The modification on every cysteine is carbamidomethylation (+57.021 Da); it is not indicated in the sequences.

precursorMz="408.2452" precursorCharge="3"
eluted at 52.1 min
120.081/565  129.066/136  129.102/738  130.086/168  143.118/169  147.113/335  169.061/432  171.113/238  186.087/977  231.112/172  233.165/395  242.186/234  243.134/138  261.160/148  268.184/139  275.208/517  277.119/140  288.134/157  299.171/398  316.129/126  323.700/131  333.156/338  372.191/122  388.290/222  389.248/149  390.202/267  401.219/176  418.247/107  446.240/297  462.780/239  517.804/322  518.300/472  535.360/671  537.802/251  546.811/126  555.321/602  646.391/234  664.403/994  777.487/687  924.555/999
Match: LGQFLEFLKK [near certain]
Monoisotopic mass: 1221.7121 Da; Cleavages seen: 9 of 9; From protein: RWD domain-containing protein 2A (RWDD2A, Q9UIY3); Precursor neutral mass: 1221.714 Da
Assignments: {"924.555": "y7", "664.403": "y5", "186.087": "int(GQ)", "129.102": "y1-H2O", "777.487": "y6", "535.360": "y4", "555.321": "y9^2", "120.081": "immonium F", "275.208": "y2", "518.300": "y8-NH3^2", "299.171": "b3", "233.165": "int(FL-CO)", "333.156": "int(GQF)", "147.113": "y1", "517.804": "y8-H2O^2", "446.240": "b4", "390.202": "int(FLE)", "462.780": "y7^2", "171.113": "b2", "242.186": "int(LK)", "646.391": "y5-H2O", "388.290": "y3", "143.118": "a2", "130.086": "y1-NH3", "389.248": "y6^2", "261.160": "int(FL)", "277.119": "int(EF)", "268.184": "y4^2", "243.134": "int(LE)", "323.700": "y5-H2O^2", "546.811": "y9-NH3^2", "372.191": "int(FLE-H2O)", "418.247": "a4"}

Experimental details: Species of origin: Homo sapiens. The fragmentation method was HCD.